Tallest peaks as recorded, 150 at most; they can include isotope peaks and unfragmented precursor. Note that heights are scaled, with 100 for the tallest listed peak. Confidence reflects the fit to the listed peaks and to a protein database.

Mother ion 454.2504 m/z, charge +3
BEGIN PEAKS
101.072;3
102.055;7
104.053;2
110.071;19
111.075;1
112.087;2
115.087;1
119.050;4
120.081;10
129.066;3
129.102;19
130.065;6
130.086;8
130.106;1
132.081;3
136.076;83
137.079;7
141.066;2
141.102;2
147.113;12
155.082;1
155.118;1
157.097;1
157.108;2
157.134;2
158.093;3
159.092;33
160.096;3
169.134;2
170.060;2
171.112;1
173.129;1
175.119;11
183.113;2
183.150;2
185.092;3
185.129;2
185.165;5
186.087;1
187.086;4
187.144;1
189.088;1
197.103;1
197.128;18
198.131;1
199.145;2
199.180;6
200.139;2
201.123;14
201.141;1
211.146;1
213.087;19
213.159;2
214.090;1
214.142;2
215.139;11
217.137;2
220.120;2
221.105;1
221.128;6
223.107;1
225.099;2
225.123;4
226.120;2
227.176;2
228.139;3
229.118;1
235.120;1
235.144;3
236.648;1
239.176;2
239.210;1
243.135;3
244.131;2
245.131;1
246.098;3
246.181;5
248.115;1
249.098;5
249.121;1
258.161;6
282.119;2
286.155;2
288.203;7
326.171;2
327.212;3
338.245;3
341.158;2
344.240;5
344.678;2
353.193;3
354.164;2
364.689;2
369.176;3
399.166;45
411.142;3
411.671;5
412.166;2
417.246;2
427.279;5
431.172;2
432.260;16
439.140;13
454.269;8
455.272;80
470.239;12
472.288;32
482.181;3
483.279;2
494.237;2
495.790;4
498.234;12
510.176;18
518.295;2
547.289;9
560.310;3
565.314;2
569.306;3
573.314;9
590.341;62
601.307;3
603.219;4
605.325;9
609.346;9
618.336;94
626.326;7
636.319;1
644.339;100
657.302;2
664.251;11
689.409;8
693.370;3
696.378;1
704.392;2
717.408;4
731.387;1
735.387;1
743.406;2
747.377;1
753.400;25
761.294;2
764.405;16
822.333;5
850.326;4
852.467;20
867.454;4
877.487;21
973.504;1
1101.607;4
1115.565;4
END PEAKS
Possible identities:
  RIGQYVPDWVK (99%)
Chemical formula: C64H97N17O16 | Theoretical neutral mass: 1359.7299 Da | Precursor mass error: -0.4 ppm | Explained intensity: 46% | Backbone bonds with an ion: 8 of 10 | From protein: ATP synthase subunit d, mitochondrial (NEMVEDRAFT_v1g191692, A7SNG9) | Species: Nematostella vectensis | Precursor neutral mass: 1359.729 Da | Stretches of unproven order: R1-G3
What each peak is:
101.072,imm. Q
112.087,imm. R-NH3
129.102,y1-H2O+
130.086,y1-NH3+
130.106,y1-H2O+ 13C
136.076,imm. Y
137.079,imm. Y 13C
147.113,y1+
159.092,imm. W
160.096,imm. W 13C
228.139,b4++
246.181,y2+
327.212,b3+
399.166,int PDW
432.260,y3+
498.234,int VPDW
547.289,y4+
590.341,a5+
601.307,b5-NH3+
618.336,b5+
626.326,y5-H2O+
644.339,y5+
689.409,a6+
717.408,b6+
743.406,y6+
1115.565,b9+

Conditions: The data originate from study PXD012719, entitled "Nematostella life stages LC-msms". Biological source: Nematostella vectensis. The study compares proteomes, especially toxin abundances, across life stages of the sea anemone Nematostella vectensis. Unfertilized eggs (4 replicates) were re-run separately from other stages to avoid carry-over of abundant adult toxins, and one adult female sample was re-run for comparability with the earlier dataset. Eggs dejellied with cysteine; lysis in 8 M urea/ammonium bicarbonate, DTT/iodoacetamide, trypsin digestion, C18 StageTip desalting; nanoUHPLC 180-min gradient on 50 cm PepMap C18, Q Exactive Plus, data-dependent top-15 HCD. Digest: trypsin. Multiply charged fragments may be listed at their singly charged m/z, since the data were charge-deconvoluted.